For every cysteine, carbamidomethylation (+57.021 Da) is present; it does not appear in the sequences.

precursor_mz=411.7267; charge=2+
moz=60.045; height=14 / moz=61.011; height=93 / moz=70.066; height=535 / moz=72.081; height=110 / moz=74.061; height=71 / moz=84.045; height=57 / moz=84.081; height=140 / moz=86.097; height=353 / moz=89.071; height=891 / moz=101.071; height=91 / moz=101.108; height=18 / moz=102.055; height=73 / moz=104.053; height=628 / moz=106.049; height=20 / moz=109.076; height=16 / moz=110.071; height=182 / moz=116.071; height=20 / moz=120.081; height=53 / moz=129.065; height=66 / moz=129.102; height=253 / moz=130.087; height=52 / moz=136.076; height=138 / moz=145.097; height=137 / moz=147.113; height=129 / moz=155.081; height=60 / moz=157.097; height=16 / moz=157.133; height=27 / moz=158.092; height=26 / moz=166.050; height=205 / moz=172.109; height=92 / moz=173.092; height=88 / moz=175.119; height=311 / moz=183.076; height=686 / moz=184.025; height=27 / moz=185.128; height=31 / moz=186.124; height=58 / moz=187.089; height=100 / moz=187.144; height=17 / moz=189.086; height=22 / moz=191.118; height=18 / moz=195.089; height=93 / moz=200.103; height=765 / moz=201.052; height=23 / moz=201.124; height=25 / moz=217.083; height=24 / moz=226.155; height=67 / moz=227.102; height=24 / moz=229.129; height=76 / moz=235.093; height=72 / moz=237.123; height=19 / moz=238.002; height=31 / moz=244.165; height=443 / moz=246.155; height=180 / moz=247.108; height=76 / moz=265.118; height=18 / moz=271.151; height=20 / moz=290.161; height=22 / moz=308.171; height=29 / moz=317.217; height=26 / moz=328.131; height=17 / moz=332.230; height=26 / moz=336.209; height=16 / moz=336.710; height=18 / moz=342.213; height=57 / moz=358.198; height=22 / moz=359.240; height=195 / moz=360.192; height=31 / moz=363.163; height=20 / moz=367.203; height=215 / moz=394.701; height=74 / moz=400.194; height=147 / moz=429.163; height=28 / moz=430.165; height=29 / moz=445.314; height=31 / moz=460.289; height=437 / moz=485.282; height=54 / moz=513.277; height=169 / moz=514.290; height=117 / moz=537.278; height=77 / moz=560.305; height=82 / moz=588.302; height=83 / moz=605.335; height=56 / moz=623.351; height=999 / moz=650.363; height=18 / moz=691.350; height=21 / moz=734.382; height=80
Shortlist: {"AQYTLAR": "99%"}
Mods: none
Molecular formula: C36H59N11O11
Calculated mass: 821.4396 Da
Mass error: -0.9 ppm
Explained intensity: 46%
Cleavages seen: 5 of 6
Species: Pseudomonas aeruginosa
Order taken from the database: A1-Q2
Peak labels: {"175.12": "y1", "246.16": "y2", "359.24": "y3", "460.29": "y4", "623.35": "y5", "200.10": "b2", "363.16": "b3", "158.09": "y1-NH3", "229.13": "y2-NH3", "342.21": "y3-NH3", "605.34": "y5-H2O", "734.38": "y6-NH3", "367.20": "y6-H2O++", "183.08": "b2-NH3", "172.11": "a2", "157.13": "internal LA-CO", "185.13": "internal LA", "237.12": "internal YT-CO", "247.11": "internal YT-H2O", "265.12": "internal YT", "74.06": "immonium T", "84.05": "immonium Q-NH3", "86.10": "immonium L/I", "101.07": "immonium Q", "136.08": "immonium Y"}

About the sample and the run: The sample derives from Pseudomonas aeruginosa PAO1. The study asks how Pseudomonas aeruginosa changes its proteome when it senses siderophores made by other microbes (xenosiderophores). PAO1 was grown under iron starvation with or without different xenosiderophores, and cell lysates were analysed by shotgun proteomics in biological triplicates. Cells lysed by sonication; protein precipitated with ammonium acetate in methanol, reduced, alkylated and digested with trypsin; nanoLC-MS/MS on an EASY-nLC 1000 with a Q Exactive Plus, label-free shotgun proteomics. Experimental condition: strain: PAO1; material: cell lysate; medium: iron-starvation medium. The protein sample was treated with trypsin for digestion.